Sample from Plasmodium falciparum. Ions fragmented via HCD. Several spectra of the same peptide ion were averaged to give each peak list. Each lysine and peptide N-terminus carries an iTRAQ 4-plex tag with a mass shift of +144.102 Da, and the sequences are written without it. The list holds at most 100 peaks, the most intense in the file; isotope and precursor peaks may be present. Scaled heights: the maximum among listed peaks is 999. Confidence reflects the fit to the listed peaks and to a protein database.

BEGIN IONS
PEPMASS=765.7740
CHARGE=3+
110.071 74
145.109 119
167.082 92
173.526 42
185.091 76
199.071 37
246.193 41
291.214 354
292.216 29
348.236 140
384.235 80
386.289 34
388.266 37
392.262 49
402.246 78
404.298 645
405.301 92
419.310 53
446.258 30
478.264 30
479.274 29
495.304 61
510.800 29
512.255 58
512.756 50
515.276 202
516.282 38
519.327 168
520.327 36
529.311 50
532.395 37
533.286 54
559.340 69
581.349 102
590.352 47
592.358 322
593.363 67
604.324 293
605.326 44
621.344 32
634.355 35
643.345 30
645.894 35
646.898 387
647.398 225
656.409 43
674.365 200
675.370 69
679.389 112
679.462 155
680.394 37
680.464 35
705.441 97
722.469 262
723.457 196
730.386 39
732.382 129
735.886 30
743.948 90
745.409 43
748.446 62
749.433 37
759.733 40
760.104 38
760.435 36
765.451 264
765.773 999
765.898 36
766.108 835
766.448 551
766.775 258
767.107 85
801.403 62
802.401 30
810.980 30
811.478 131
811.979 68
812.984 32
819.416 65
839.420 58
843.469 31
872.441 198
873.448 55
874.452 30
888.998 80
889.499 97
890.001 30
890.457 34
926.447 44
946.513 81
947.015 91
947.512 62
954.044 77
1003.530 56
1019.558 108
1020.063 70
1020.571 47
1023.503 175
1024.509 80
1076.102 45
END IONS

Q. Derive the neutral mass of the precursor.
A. Neutral mass = 3 × (m/z − 1.00728) = 2294.300 Da.

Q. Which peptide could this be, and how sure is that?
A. IMGLDITDKNKDDIK (very strong)

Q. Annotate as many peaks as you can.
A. {"291.21": "y1", "404.30": "y2", "519.33": "y3", "634.36": "y4", "510.80": "y6++", "646.90": "y7++", "811.48": "y10++", "954.04": "y13++", "1019.56": "y14++", "446.26": "b3", "559.34": "b4", "674.37": "b5", "1003.53": "b8", "889.00": "b12++", "946.51": "b13++", "386.29": "y2-H2O", "760.10": "parent-NH3+++", "765.77": "parent+++", "145.11": "intact tag", "292.22": "y1 iso1", "405.30": "y2 iso1", "520.33": "y3 iso1", "647.40": "y7++ iso1", "675.37": "b5 iso1", "760.44": "parent-NH3+++ iso1", "766.11": "parent+++ iso1", "766.45": "parent+++ iso2", "766.78": "parent+++ iso3", "811.98": "y10++ iso1", "889.50": "b12++ iso1", "890.00": "b12++ iso2", "947.02": "b13++ iso1", "947.51": "b13++ iso2", "1020.06": "y14++ iso1", "1020.57": "y14++ iso2"}

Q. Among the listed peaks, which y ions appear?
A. y1, y2, y3, y4, y6, y7, y10, y13 and y14.

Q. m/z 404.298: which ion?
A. m/z 404.298 represents y2, namely the last 2 residues (IK), charge 1+.

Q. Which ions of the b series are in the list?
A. b3, b4, b5, b8, b12 and b13.